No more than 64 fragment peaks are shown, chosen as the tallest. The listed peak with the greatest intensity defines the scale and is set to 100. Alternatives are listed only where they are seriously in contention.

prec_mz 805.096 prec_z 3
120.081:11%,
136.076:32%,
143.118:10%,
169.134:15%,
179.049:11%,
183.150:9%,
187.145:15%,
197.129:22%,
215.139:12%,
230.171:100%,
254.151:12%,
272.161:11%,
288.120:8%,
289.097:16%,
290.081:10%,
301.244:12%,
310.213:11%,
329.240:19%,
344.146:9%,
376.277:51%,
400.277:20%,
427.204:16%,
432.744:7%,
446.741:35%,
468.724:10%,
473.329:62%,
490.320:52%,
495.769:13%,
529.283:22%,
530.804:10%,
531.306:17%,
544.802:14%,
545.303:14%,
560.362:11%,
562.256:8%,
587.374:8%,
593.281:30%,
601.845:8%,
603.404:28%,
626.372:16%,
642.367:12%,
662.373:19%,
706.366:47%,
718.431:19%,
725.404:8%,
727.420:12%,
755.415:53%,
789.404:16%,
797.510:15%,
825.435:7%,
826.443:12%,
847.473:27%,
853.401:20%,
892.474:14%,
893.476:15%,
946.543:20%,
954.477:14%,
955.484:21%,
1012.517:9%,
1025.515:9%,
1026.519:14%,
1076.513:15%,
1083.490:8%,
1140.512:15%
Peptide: [+229.1629]-M[+15.9949]TDIM[+15.9949]TEGITIVEDINK[+229.1629]
Reliability: 0.99
Molecular formula: C97[13C]8H179N21[15N]2O36S2
Theoretical neutral mass: 2412.2534 Da
Intensity explained: 43%
Backbone bonds with an ion: 11 of 16
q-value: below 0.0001
Taxon: Mus musculus
Observed mass: 2412.266 Da
Residues whose order the peaks leave open: M1-D3, T6-E7, I9-I11
Explained peaks: 230.171 [cleaved tag] | 254.151 [int(GIT-H2O)] | 272.161 [int(GIT)] | 288.120 [int(TEG)] | 344.146 [int(VED)] | 376.277 [y1] | 490.320 [y2] | 529.283 [b3-CH4SO] | 593.281 [b3] | 603.404 [y3] | 642.367 [b4-CH4SO] | 706.366 [b4] | 718.431 [y4] | 789.404 [b5-CH4SO] | 847.473 [y5] | 853.401 [b5] | 946.543 [y6] | 1076.513 [b8-CH4SO] | 1083.490 [b7] | 1140.512 [b8]
Probable second peptide in the scan: [+229.1629]-VAPEEHPVLLTEAPLNPK[+229.1629]/3 at m/z 804.80, with 400.277 [b2] | 473.329 [y2] | 587.374 [y3] | 626.372 [b4] | 755.415 [b5] | 797.510 [y5] | 892.474 [b6]

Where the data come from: The biological source of the sample is Mus musculus. Conditions of this sample: material: spinal cord, Triton X-100 insoluble fraction; extract: 0.5% Triton X-100 insoluble fraction. The digesting enzyme was trypsin. Instrument of acquisition: Orbitrap Fusion Lumos.